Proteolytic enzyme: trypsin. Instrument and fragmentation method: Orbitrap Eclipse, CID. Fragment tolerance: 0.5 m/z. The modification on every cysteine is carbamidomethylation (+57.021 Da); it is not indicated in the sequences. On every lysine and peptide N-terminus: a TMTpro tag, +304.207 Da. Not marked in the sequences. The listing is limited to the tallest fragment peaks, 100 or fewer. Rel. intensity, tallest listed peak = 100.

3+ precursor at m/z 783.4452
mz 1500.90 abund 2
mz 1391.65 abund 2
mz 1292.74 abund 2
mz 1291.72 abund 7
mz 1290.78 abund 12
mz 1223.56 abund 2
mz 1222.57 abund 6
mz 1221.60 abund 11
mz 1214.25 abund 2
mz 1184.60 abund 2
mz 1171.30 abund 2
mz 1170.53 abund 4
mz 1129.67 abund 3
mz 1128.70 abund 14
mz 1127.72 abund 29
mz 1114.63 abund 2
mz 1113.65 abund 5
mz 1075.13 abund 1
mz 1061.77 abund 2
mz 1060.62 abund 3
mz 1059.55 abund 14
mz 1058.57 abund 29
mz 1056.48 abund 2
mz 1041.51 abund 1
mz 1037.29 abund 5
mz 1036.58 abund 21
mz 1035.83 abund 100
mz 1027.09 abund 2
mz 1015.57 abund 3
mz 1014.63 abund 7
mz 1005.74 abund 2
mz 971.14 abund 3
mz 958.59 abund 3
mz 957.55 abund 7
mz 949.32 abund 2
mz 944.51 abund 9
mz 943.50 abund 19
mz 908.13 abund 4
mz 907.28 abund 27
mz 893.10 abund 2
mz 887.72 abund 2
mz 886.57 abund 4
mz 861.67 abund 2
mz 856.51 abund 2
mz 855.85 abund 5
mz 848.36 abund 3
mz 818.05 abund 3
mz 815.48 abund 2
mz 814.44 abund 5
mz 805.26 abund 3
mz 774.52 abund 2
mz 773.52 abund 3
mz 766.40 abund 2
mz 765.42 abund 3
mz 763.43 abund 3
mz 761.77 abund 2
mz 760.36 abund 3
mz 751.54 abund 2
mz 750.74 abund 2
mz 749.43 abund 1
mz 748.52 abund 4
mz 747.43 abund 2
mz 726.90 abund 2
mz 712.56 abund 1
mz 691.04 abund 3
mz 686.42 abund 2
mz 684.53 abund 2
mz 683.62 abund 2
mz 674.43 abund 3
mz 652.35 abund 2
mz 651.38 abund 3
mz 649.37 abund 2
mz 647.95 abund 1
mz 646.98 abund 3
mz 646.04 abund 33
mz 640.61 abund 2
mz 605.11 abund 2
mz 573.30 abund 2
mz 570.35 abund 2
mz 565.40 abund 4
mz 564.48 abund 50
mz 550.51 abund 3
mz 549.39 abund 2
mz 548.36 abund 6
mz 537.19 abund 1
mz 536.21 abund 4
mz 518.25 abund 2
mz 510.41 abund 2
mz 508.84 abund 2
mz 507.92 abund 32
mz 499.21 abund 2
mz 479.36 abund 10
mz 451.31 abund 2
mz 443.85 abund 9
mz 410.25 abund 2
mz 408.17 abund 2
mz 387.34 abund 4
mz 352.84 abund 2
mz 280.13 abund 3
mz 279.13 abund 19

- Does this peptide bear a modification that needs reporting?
  Modifications to report: none.

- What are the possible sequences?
  QLQVLAGIYPIAQIQEPY (prob. 0.99)

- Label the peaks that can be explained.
  y2: 279.13
y3: 408.17
y4: 536.21
y5: 649.37
y7: 848.36
y9: 1058.57
y10: 1221.60
b3: 674.43
b4: 773.52
b5: 886.57
b5^2: 443.85
b6: 957.55
b6^2: 479.36
b7: 1014.63
b7^2: 507.92
b8: 1127.72
b8^2: 564.48
b9: 1290.78
b9^2: 646.04
b11: 1500.90
b14^2: 907.28
b15^2: 971.14
b16^2: 1035.83
y6-NH3: 760.36
y8-H2O: 943.50
y4+i: 537.19
b4+i: 774.52
b5+i: 887.72
b6+i: 958.59
b7+i: 1015.57
y9+i: 1059.55
b8+i: 1128.70
y10+i: 1222.57
b9+i: 1291.72

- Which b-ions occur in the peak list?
  b3, b4, b5, b6, b7, b8, b9, b11, b14, b15 and b16.

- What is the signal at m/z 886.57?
  The peak at m/z 886.57 is the ion b5, which here means the first 5 residues (QLQVL), charge 1+.

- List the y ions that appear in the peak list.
  y2, y3, y4, y5, y7, y9 and y10.

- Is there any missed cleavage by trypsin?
  The peptide contains none.